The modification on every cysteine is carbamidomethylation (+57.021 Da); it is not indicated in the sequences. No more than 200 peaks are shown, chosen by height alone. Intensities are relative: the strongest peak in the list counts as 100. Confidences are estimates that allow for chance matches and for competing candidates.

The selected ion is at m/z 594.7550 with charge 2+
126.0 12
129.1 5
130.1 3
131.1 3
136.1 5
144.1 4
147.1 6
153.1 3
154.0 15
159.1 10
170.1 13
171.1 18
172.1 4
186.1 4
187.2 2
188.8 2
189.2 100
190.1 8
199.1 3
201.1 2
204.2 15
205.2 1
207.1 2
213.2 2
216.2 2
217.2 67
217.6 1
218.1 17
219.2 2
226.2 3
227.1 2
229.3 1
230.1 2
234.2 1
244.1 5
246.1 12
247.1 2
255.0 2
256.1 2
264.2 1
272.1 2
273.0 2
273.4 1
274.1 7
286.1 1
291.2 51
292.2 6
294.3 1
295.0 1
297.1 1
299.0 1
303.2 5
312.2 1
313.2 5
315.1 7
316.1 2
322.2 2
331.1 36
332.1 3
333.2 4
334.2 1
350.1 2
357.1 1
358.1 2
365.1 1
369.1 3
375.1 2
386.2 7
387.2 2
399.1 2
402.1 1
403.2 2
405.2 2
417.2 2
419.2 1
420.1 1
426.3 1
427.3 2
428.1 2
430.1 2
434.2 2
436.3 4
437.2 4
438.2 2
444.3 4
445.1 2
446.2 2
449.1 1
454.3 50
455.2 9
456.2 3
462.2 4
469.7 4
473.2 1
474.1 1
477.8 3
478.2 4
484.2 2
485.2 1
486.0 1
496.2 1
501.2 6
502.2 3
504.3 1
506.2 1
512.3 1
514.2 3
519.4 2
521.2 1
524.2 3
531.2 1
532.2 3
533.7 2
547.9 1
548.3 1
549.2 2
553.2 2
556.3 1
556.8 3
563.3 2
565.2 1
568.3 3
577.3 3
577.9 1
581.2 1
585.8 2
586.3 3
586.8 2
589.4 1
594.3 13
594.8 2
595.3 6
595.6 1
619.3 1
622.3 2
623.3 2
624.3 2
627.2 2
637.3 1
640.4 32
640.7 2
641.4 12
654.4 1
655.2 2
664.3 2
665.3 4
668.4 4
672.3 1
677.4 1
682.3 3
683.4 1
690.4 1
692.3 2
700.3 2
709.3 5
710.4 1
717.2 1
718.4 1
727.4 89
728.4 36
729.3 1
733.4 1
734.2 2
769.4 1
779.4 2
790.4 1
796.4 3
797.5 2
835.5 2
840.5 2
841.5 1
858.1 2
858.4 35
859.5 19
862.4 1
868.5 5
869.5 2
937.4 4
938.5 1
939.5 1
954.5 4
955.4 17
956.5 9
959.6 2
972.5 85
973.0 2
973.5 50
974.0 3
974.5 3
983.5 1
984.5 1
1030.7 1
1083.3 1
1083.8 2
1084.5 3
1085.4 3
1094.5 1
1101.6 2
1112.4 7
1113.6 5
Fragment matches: 147.1 [y1+ +K]; 204.2 [y2+ +G]; 291.2 [y3+ +S]; 454.3 [y4+ +Y]; 640.4 [y5+ +W]; 727.4 [y6+ +S]; 858.4 [y7+ +M]; 972.5 [y8+ +N]; 217.2 [b2+ +SE]; 331.1 [b3+ +N]; 462.2 [b4+ +M]; 549.2 [b5+ +S]; 186.1 [y2-H2O+]; 436.3 [y4-H2O+]; 709.3 [y6-H2O+]; 954.5 [y8-H2O+]; 955.4 [y8-NH3+]; 1084.5 [y9-NH3+]; 199.1 [b2-H2O+]; 313.2 [b3-H2O+]; 444.3 [b4-H2O+]; 532.2 [b5-NH3+]; 189.2 [a2+]; 303.2 [a3+]; 434.2 [a4+]; 136.1 [immonium Y]; 159.1 [immonium W]; 455.2 [y4+ isotope]; 710.4 [y6-H2O+ isotope]; 728.4 [y6+ isotope]; 859.5 [y7+ isotope]; 956.5 [y8-NH3+ isotope]
Shortlist:
1. SENMSWYSGK [secure]
Modified residues: none; Calculated mass: 1187.4917 Da; Bonds covered: 8 of 9; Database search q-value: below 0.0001; Protein: Elongation factor 1-alpha (tuf, A9A3J8); Species: Nitrosopumilus maritimus; Measured neutral mass: 1187.495 Da; Order not fixed by the main ion series: S1-E2

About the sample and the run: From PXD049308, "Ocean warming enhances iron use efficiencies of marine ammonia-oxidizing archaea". The sample is from Nitrosopumilus maritimus SCM1. Sample details: strain: SCM1; material: whole cells; medium: trace metal clean medium with 1 mM ammonia. Peptides were produced with trypsin as the protease. Instrument used: Orbitrap Fusion. Fragment m/z values are accurate only to about 0.5.